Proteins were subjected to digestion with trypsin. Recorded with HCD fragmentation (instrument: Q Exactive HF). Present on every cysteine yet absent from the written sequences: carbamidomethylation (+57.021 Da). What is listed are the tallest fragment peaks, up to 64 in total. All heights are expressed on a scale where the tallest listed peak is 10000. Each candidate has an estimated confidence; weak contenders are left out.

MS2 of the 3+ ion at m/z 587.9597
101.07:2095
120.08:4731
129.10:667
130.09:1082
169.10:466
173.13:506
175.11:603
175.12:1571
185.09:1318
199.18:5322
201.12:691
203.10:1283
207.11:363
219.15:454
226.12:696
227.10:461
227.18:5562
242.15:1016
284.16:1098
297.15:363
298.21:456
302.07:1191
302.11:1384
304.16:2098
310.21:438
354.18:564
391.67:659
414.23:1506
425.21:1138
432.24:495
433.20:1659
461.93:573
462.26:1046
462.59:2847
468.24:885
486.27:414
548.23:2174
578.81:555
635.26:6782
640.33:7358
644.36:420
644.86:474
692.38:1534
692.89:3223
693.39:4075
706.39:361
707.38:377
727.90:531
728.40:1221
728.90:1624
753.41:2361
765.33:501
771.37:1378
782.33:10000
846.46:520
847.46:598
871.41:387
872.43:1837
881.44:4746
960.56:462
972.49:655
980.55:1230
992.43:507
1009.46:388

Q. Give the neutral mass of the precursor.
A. 1760.857 Da; that is (m/z − 1.00728) times 3.

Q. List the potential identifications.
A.
* KGDLPELQVFSDEER (confidence 99%)

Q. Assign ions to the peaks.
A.
  175.12 y1
  304.16 y2
  433.20 y3
  548.23 y4
  635.26 y5
  782.33 y6
  391.67 y6++
  1009.46 y8
  414.23 b4
  640.33 b6
  753.41 b7
  980.55 b9
  992.43 y8-NH3
  169.10 b2-NH3
  881.44 precursor++
  227.10 internal PE
  242.15 internal LQ
  468.24 internal PELQ
  101.07 immonium Q
  120.08 immonium F

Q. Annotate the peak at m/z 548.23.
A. m/z: 548.23 | Ion: y4 | Description: the last 4 residues (DEER), charge 1+

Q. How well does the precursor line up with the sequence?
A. Calculation gives m/z 587.9600, hence an error of -0.5 ppm.

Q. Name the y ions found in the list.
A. y1, y2, y3, y4, y5, y6 and y8.